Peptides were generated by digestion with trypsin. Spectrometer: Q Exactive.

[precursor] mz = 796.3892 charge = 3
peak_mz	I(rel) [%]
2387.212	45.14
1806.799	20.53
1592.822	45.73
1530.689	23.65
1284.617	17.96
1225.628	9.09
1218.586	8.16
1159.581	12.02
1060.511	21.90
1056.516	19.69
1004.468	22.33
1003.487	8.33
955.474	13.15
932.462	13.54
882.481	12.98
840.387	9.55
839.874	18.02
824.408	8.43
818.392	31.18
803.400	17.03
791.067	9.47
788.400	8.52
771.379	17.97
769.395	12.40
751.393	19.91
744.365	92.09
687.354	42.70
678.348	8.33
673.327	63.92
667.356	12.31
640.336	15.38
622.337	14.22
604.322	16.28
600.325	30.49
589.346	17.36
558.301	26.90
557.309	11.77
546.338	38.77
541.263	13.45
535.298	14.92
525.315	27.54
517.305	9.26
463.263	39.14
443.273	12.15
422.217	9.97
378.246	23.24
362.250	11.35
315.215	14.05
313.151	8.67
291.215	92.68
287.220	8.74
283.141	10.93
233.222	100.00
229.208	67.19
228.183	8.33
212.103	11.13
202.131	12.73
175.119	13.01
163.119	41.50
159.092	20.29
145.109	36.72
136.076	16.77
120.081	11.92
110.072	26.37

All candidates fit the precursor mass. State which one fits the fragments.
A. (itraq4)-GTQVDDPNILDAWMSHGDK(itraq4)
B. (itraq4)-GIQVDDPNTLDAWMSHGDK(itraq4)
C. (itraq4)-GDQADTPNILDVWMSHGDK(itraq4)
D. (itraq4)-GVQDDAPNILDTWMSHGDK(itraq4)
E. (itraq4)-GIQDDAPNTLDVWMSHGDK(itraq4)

(E)
The number of matched b and y ions is 7 for A, 9 for B, 10 for C, 7 for D and 14 for E.

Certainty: 99%
Interpreted peaks: 291.215 y1 | 463.263 y3 | 600.325 y4 | 687.354 y5 | 818.392 y6 | 1004.468 y7 | 202.131 b1 | 315.215 b2 | 443.273 b3 | 558.301 b4 | 673.327 b5 | 744.365 b6 | 1056.516 b9 | 1284.617 b11 | 287.220 a2 | 283.141 int APN | 313.151 int PNT | 541.263 int PNTLD | 110.072 Imm-H | 159.092 Imm-W | 145.109 whole tag